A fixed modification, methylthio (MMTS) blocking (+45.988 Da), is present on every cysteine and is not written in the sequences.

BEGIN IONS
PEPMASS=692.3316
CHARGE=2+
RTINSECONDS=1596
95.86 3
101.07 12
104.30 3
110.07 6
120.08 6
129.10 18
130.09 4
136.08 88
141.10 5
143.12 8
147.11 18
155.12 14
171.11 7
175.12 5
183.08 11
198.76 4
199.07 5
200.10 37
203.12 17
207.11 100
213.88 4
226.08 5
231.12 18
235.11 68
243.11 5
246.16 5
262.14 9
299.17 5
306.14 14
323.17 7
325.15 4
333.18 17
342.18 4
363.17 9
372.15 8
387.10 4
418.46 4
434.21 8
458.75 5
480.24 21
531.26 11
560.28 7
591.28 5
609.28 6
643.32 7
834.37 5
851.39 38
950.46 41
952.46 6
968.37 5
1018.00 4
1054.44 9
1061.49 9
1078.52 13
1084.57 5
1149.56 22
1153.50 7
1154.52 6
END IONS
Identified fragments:
101.07,imm(Q)
120.08,imm(F)
129.10,y1-H2O
130.09,y1-NH3
136.08,imm(Y)
147.11,y1
200.10,internal-AQ
207.11,a2
235.11,b2
243.11,internal-NQ
262.14,y2
299.17,internal-AQV
306.14,b3
333.18,y3
342.18,internal-QVN
363.17,internal-YAQ
372.15,internal-NQE
434.21,b4
480.24,y4
531.26,y9-NH3 2+
591.28,y5-H2O
609.28,y5
834.37,y7-NH3
851.39,y7
950.46,y8
1061.49,y9-NH3
1078.52,y9
1149.56,y10
Best candidate: AYAQVNQEFADK
Match confidence: firm, 99%
Runners-up: none found
Calculated monoisotopic mass: 1382.6466 Da | Precursor error: +1.4 ppm | Neutral mass: 1382.649 Da

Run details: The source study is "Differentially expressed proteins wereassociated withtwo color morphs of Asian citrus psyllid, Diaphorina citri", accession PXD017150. In terms of species, the sample is from Diaphorina citri. Proteolysis was carried out with trypsin. Acquisition instrument: Q Exactive.